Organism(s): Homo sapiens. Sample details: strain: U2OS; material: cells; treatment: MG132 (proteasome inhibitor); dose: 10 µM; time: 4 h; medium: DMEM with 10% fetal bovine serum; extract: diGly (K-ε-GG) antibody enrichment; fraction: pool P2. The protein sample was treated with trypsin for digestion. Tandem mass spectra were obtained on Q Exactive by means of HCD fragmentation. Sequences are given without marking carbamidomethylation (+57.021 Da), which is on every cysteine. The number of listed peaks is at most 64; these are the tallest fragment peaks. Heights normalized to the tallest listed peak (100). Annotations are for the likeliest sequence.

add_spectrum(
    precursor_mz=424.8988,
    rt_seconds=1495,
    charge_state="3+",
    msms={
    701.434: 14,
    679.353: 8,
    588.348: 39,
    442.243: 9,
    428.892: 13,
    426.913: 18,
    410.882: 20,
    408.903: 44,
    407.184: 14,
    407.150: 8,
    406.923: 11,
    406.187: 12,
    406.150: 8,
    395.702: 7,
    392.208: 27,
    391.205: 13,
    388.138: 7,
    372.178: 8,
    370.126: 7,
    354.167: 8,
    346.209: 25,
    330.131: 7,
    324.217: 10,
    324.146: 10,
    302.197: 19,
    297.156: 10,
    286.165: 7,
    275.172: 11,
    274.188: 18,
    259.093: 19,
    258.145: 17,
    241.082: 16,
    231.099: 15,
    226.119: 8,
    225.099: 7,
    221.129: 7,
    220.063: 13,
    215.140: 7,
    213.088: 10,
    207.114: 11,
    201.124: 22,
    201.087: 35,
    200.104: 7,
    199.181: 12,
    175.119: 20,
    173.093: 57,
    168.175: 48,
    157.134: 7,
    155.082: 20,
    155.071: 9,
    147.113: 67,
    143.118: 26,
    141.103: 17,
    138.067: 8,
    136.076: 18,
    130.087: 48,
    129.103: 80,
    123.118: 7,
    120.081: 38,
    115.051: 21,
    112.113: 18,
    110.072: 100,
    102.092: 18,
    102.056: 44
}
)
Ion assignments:
147.113 y1
275.172 y2
346.209 y3
588.348 y4
701.434 y5
201.087 b2
330.131 b3
129.103 y1-H2O
130.087 y1-NH3
258.145 y2-NH3
286.165 y4-NH3++
173.093 a2
354.167 internal-EEL-H2O
370.126 internal-EEE-H2O
372.178 internal-EEL
388.138 internal-EEE
442.243 internal-K(gg)AQ
102.056 E immonium
ID: AEEELIK(gg)AQK
Reliability: firm, 99%
Alternative assignments: none in contention
Theoretical neutral mass: 1271.6721 Da
Precursor error: +1.9 ppm
Order not shown by the fragments: A1-E2, E4-L5